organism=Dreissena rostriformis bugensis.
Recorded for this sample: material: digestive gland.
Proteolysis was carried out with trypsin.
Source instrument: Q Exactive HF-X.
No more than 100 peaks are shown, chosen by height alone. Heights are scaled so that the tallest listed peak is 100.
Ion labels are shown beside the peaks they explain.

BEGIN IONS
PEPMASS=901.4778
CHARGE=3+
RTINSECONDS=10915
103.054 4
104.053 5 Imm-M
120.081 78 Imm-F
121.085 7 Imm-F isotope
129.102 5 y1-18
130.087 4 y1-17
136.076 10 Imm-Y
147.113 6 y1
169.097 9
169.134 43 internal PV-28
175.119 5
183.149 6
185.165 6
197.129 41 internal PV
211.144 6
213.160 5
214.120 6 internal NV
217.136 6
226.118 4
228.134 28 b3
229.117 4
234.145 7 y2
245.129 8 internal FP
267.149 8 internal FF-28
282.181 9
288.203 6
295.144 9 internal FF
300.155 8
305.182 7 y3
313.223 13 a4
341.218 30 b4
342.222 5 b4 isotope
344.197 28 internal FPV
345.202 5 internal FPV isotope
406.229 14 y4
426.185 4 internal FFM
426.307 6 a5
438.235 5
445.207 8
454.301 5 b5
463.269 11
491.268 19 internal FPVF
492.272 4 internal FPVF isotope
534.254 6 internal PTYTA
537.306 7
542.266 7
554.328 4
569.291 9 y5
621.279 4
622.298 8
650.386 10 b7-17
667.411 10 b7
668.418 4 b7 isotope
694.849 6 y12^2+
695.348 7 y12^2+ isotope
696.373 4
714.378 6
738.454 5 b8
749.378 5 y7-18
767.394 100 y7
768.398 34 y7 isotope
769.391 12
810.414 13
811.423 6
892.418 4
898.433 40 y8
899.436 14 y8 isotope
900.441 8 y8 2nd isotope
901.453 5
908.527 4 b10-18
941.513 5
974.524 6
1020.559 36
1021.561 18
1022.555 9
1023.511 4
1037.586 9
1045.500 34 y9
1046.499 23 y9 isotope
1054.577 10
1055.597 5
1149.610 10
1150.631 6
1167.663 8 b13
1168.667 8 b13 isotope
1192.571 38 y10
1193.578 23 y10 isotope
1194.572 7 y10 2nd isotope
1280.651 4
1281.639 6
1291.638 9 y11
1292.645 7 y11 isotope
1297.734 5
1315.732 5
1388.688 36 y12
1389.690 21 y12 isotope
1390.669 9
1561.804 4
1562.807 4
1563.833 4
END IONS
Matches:
#1 GGLIINVASTAGLFPVFFMPTYTASK | 99%
Modifications: none; Chemical formula: C128H196N28O34S; Calculated monoisotopic mass: 2701.4189 Da; Matched intensity: 72%; Bond coverage: 17 of 25; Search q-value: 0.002; Protein match: 15-hydroxyprostaglandin dehydrogenase [NAD(+)] (DPMN_112901, A0A9D4KH61); Observed mass: 2701.412 Da; Peptide ends: one end was not made by the enzyme; Order taken from the database: G1-L3, N6-V7, S9-L13, P20-T21